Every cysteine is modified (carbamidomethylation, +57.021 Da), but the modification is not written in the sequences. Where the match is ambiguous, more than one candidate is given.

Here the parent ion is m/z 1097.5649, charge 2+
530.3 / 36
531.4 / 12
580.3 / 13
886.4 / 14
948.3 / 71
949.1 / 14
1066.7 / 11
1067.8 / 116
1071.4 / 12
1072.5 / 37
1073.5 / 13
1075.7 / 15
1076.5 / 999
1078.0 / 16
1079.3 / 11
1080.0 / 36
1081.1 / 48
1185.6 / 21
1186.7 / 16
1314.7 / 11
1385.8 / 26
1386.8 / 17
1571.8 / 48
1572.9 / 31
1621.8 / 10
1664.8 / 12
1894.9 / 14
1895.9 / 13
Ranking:
1. K[+43.0058]KHADSVAELGEQIDNLQR (less likely)
2. [+43.0058]-KKHADSVAELGEQIDNLQR (less likely)
Precursor neutral mass: 2193.115 Da
Explained peaks (best match): 530.3 [y4]; 531.4 [y4+i]; 886.4 [y7]; 948.3 [y17(2+)]; 1072.5 [y9]; 1073.5 [y9+i]; 1185.6 [y10]; 1186.7 [y10+i]; 1385.8 [y12]; 1386.8 [y12+i]; 1571.8 [y14]; 1572.9 [y14+i]; 1664.8 [b15]

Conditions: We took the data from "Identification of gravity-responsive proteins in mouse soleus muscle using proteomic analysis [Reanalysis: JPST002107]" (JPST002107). The biological material was derived from Mus musculus. Proteomic study of mouse soleus muscle under altered gravity (spaceflight, hypergravity and hindlimb unloading) to find gravity-responsive proteins linked to muscle and bone loss. Muscles from male C57BL/6J mice were analysed against matched controls, and soluble and insoluble protein fractions appear to have been measured separately. The sample: strain: C57BL/6J; material: soleus muscle; treatment: hindlimb unloading. The digest was prepared with trypsin. The mass spectrometer was LTQ Orbitrap Elite. Fragments were measured at unit resolution, so match them within 0.5 m/z.